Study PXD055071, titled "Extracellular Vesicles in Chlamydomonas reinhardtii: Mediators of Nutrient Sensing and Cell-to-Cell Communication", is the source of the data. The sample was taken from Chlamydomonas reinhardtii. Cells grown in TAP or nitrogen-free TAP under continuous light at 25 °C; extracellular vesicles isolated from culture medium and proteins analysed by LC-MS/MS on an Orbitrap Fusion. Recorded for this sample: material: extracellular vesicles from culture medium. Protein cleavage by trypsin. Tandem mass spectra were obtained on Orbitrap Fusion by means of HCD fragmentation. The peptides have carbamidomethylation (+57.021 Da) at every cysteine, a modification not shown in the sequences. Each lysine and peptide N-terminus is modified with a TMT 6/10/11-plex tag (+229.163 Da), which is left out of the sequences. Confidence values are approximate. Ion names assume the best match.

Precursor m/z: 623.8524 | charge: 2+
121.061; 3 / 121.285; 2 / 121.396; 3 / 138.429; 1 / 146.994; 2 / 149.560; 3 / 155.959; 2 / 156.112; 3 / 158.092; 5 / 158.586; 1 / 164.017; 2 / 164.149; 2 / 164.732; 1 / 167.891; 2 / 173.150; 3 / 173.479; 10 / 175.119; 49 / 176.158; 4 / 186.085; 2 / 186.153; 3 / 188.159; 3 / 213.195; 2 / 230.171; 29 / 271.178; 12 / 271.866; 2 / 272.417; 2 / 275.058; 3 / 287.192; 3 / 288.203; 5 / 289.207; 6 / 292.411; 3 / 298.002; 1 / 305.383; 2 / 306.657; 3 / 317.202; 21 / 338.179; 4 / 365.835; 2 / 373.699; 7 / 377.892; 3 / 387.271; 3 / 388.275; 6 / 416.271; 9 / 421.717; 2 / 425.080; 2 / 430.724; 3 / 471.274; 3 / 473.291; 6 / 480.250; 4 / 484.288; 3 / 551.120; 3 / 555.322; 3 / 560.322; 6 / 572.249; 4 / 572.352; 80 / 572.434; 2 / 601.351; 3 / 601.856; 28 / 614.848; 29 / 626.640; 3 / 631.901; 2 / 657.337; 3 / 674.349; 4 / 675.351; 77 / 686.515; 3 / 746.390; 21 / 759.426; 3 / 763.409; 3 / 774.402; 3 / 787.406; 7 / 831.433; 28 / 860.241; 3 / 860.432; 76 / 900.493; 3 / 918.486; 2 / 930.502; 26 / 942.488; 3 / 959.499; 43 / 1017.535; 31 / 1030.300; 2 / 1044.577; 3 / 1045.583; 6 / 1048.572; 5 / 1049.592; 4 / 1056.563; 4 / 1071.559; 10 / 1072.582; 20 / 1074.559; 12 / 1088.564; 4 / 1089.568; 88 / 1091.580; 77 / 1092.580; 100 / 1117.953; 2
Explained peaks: y1 = 175.119; y2 = 288.203; y3 = 387.271; y5 = 572.352; y7 = 774.402; y8 = 831.433; y9 = 930.502; b1 = 317.202; b2 = 416.271; b3 = 473.291; b4 = 560.322; b5 = 675.351; b6 = 746.390; b7 = 860.432; b8 = 959.499; b9 = 1072.582; y1-NH3 = 158.092; y2-NH3 = 271.178; y4-NH3 = 484.288; y5-NH3 = 555.322; b5-H2O = 657.337; a1 = 289.207; a2 = 388.275; parent-H2O++ = 614.848; int(AN) = 186.085; whole tag = 230.171
Interpretation: SVGSDANVIR 0.99
Calculated monoisotopic mass: 1245.6880 Da; Cleavages seen: 9 of 9; From protein: FAS1 domain-containing protein (CHLRE_12g492600v5, A8JDR9); Protein's organism: Chlamydomonas reinhardtii; Neutral mass: 1245.690 Da